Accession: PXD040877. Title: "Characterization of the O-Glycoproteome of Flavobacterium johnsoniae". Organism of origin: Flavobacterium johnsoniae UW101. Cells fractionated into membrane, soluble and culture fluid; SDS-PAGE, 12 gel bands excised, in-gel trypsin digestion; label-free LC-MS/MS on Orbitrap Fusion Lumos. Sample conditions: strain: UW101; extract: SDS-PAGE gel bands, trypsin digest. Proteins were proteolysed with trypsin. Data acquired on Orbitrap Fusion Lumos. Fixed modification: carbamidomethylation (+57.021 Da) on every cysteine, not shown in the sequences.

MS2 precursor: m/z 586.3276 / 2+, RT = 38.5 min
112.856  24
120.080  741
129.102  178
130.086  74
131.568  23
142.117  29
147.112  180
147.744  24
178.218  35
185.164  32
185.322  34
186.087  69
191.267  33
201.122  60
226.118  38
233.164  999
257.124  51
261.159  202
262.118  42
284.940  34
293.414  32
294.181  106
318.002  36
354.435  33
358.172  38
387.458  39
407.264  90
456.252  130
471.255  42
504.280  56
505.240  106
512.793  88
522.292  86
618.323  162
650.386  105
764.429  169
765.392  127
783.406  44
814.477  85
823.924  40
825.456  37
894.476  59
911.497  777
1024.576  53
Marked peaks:
a2: 233.164
y7: 911.497
immonium F: 120.080
b2: 261.159
y1: 147.112
y1-H2O: 129.102
y6: 764.429
y7++: 456.252
b6: 765.392
y2: 294.181
b4-NH3: 505.240
y5: 650.386
y3: 407.264
y8++: 512.793
y4: 522.292
y1-NH3: 130.086
y7-NH3: 894.476
y4-H2O: 504.280
y8: 1024.576
NKDL internal: 471.255
FN internal: 262.118
NKD internal: 358.172
Peptide matches: {"FIFNKDLFK": "99%"}
PTMs: none | Elemental formula: C59H86N12O13 | Mass error: -2.6 ppm | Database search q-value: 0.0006 | Protein: Hypothetical lipoprotein (Fjoh_0711, A5FM19) | Position in protein: 156-164 | Taxon: Flavobacterium johnsoniae | Neutral mass: 1170.641 Da